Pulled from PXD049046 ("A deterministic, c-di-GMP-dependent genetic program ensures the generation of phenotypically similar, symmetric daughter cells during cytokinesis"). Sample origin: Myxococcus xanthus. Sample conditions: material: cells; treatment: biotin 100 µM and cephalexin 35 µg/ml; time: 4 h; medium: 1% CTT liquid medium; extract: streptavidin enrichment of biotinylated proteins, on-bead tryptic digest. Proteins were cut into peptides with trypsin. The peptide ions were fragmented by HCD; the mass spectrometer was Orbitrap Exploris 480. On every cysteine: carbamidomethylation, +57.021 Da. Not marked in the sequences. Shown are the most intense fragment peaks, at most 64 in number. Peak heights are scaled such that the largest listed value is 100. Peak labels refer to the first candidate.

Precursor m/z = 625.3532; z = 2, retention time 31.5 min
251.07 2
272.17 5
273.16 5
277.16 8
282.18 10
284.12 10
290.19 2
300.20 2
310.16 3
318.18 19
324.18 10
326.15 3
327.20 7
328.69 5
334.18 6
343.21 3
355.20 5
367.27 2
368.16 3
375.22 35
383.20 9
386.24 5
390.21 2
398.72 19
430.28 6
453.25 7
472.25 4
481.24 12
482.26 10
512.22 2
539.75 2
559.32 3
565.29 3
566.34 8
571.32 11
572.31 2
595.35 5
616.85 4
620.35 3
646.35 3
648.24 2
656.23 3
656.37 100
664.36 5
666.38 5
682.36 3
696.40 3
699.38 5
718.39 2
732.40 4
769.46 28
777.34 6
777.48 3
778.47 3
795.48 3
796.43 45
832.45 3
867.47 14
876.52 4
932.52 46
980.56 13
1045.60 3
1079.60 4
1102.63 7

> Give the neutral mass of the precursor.
Neutral mass = 2 × (m/z − 1.00728) = 1248.692 Da.

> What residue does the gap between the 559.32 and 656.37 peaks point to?
That is a gap of 97.05, so it matches proline (P) (residue mass 97.05).

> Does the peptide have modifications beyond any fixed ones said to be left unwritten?
No reportable modification.

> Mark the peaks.
y4+ 430.28
y5+ 559.32
y6+ 656.37
y6++ 328.69
y7+ 769.46
y8+ 932.52
y9+ 1045.60
y10+ 1102.63
b3+ 318.18
b4+ 481.24
a3+ 290.19
a4+ 453.25
internal GIY 334.18
internal PEAAL 482.26

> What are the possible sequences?
FGIYLPEAALR 99%

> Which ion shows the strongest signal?
The ion observed at m/z 656.37 is y6+. It represents the last 6 residues (PEAALR), charge 1+.

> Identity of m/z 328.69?
The m/z 328.69 peak is y6++, meaning the last 6 residues (PEAALR), charge 2+.